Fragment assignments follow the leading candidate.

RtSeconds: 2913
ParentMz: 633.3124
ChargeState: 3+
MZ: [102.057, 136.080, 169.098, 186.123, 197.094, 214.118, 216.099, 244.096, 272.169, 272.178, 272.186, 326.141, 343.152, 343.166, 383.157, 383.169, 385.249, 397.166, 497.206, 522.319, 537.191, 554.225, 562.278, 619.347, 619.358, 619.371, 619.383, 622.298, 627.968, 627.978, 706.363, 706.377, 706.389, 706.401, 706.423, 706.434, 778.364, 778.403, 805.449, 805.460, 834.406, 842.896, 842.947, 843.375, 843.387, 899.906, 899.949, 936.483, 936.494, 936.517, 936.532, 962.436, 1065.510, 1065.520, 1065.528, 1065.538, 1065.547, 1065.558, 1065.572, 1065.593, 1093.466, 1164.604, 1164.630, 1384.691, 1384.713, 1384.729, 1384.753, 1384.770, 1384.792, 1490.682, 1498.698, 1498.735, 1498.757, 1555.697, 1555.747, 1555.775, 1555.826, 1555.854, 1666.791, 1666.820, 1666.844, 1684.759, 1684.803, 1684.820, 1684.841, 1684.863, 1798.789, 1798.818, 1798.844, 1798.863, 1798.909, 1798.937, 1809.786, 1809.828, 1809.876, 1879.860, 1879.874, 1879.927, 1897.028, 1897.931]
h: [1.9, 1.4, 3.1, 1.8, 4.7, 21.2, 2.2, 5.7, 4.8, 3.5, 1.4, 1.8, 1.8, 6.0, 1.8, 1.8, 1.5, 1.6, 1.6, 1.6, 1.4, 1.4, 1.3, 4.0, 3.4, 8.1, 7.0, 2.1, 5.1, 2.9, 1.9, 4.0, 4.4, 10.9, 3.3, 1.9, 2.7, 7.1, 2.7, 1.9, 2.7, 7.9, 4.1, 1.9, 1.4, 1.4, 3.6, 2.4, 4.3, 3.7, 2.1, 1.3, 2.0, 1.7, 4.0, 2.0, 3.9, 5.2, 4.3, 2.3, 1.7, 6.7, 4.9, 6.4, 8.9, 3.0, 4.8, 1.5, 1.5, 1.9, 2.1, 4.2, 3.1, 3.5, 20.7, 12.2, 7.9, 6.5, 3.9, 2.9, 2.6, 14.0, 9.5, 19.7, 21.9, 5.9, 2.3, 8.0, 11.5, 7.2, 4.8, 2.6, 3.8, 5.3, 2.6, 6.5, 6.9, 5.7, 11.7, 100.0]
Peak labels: 1897.931 [precursor], 214.118 [b2], 1555.775 [y14], 706.401 [y6], 1684.803 [y15], 1384.713 [y12], 619.371 [y5], 842.896 [y15++], 1798.863 [y16], 778.403 [y14++], 343.166 [b3], 1164.630 [y10], 272.169 [y2], 197.094 [b2-NH3], 1065.547 [y9], 1666.791 [y15-H2O], 936.517 [y8], 1498.757 [y13], 834.406 [y15-NH3++], 805.460 [y7], 102.057 [immonium E], 186.123 [a2], 383.157 [b4-NH3], 326.141 [b3-NH3], 1093.466 [b10], 522.319 [y4], 497.206 [b5-NH3], 385.249 [y3], 554.225 [b6-NH3], 562.278 [y15+++], 962.436 [b9]
Assignment: VNEGNGYVEMVSPHLPR - very high
PTMs: none | Calculated mass: 1896.9152 Da | Precursor mass error: +0.1 ppm | Share of listed intensity explained: 44% | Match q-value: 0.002 | Precursor neutral mass: 1896.915 Da | Termini: one end was not made by the enzyme | Order taken from the database: G6-Y7, P16-R17

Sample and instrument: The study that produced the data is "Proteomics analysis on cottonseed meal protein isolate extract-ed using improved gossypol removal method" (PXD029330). Species of origin: Gossypium hirsutum. Alkaline protein extraction and acid precipitation, then 0.34 M phosphoric acid in 95% ethanol gossypol removal. Filter-based trypsin digestion. Nano-LC C18, 75 min gradient, TripleTOF 6600 data-dependent acquisition, top 30 precursors. Sample details: material: cottonseed meal protein isolate; treatment: gossypol removal (phosphoric acid in ethanol). Proteolytic enzyme: trypsin. Source instrument: TripleTOF 6600.